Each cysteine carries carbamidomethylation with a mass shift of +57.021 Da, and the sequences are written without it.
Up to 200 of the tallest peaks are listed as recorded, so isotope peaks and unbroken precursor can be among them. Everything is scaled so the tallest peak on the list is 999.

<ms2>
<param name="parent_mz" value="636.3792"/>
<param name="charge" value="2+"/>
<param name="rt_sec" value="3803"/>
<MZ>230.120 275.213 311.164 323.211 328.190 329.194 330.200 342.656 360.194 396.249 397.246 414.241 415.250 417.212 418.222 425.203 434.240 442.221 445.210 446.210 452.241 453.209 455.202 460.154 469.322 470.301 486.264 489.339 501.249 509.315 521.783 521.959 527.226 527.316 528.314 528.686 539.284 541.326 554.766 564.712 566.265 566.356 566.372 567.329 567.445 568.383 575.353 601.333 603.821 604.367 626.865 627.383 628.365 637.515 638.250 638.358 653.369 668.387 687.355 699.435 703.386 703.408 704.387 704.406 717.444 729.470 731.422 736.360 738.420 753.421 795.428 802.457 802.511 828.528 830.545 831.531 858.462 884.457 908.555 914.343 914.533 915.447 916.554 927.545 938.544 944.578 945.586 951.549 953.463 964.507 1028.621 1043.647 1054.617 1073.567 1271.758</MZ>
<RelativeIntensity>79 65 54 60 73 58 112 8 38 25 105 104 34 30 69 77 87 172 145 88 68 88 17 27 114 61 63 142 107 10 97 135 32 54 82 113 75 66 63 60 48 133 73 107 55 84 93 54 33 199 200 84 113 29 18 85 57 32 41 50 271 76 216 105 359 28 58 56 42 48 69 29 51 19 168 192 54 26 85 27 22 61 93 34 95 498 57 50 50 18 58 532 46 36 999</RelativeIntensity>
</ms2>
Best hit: DIVNILDTIKK, probability 99%
Modified residues: none; Elemental formula: C57H102N14O18; Matched intensity: 39%; Bond coverage: 8 of 10; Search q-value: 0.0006; From protein: NADH:ubiquinone oxidoreductase 24 kD subunit (CHLRE_10g450400v5, Q6V9B3); Protein positions: 221-231; Taxon: Chlamydomonas reinhardtii; Measured neutral mass: 1270.744 Da; Residues the ladder does not order: D1-I2
Fragment matches: y2+ = 275.213; y4+ = 489.339; y5+ = 604.367; y6+ = 717.444; y7+ = 830.545; y8+ = 944.578; y9+ = 1043.647; b3+ = 328.190; b4+ = 442.221; b6+ = 668.387; b8+ = 884.457; y6-H2O+ = 699.435; y8-NH3+ = 927.545; b4-NH3+ = 425.203; precursor-H2O++ = 627.383; precursor+ = 1271.758; y8+ isotope = 945.586

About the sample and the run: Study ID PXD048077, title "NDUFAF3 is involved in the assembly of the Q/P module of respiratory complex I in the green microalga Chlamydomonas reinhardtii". Species: Chlamydomonas reinhardtii. Enzyme used for proteolysis: trypsin. Acquired on Q Exactive.